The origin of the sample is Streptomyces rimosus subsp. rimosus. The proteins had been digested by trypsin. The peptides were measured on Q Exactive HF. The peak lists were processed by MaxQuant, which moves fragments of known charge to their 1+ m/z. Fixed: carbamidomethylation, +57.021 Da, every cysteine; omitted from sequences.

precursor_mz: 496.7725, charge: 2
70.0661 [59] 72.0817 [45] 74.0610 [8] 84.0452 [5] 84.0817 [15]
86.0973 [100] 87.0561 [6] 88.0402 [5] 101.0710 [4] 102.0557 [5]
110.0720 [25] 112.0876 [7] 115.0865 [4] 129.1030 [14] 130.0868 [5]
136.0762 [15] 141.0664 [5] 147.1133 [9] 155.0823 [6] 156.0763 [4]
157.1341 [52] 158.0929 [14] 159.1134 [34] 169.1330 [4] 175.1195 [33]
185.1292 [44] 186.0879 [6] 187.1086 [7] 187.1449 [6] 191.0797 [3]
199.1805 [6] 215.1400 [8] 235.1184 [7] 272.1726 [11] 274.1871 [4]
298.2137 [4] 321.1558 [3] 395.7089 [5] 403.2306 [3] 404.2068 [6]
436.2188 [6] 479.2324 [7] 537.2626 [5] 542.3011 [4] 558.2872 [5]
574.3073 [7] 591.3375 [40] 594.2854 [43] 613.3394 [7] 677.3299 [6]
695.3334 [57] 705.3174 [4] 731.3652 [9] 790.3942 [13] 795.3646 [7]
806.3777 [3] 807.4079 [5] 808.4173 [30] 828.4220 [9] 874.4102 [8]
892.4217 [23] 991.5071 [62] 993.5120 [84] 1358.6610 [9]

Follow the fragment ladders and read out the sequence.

Since the precursor at m/z 496.7725 has charge 2+, its neutral mass is 991.530 Da.

Beginning at water plus a proton (19.018), read the y ions from the C-terminus:
y1 175.1195: +156.1017 = R
y(n) 436.2188: +261.0993 = a gap that could be F + N
y(n) 537.2626: +101.0438 = T
y(n) 594.2854: +57.0228 = G
y(n) 695.3334: +101.0480 = T
y(n) 808.4173: +113.0839 = L/I
Between the last y ion and the whole peptide (MH+): 184.12 = a gap that could be A + L/I

b ions read from the N-terminal end; the starting point is a proton (1.007):
b2 185.1292: +184.1219 = a gap that could be A + L/I
b3 298.2137: +113.0845 = L/I

Partial sequence: <184.1219>LTGT<261.0993>R. I and L are not distinguished.

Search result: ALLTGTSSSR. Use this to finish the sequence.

AL accounts for the 184.1219 gap (calc. 184.121).
SSS accounts for the 261.0993 gap (calc. 261.096).
Peptide mass: 991.530 Da (calculated).

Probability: 0.99
Explained peaks: 86.0973 [immonium L/I]; 695.3334 [y7]; 157.1341 [a2]; 185.1292 [b2]; 594.2854 [y6]; 175.1195 [y1]; 808.4173 [y8]; 158.0929 [y1-NH3]; 74.0610 [immonium T]; 112.0876 [immonium R-NH3]; 677.3299 [y7-H2O]; 436.2188 [y4]; 395.7089 [y8-H2O++]; 537.2626 [y5]; 298.2137 [b3]